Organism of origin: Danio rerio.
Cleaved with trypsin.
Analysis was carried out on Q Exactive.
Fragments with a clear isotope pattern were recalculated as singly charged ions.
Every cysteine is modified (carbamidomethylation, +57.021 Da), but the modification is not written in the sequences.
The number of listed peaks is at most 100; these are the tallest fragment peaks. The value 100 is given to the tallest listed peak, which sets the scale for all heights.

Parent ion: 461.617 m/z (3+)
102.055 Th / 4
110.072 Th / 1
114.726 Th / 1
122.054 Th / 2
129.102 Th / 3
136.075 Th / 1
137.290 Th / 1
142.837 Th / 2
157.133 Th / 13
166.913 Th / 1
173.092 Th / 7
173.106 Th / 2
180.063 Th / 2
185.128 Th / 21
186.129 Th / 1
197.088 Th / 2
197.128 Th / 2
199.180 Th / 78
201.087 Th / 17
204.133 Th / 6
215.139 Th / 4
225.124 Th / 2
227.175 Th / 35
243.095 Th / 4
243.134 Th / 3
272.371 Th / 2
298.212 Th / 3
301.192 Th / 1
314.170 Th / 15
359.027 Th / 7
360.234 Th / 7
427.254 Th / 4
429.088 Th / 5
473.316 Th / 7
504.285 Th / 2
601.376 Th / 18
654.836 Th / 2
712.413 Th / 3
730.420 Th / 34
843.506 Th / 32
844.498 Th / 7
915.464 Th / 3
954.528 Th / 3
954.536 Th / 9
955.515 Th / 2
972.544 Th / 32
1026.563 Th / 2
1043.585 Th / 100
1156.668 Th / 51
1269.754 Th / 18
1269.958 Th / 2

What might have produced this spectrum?
1. ILIAELEQLRGK (confident, 99%)

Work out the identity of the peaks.
102.06  immonium E
129.10  y1-H2O
157.13  internal IA-CO
173.09  internal AE-CO
185.13  internal IA
199.18  a2
201.09  internal AE
204.13  y2
215.14  internal EL-CO
225.12  internal EL-H2O
227.18  b2
243.13  internal EL
298.21  internal LIA
301.19  y5 2+
314.17  internal IAE
360.23  y3
427.25  internal LIAE
473.32  y4
601.38  y5
712.41  y6-H2O
730.42  y6
843.51  y7
954.54  y8-H2O
955.52  y8-NH3
972.54  y8
1026.56  y9-NH3
1043.59  y9
1156.67  y10
1269.75  y11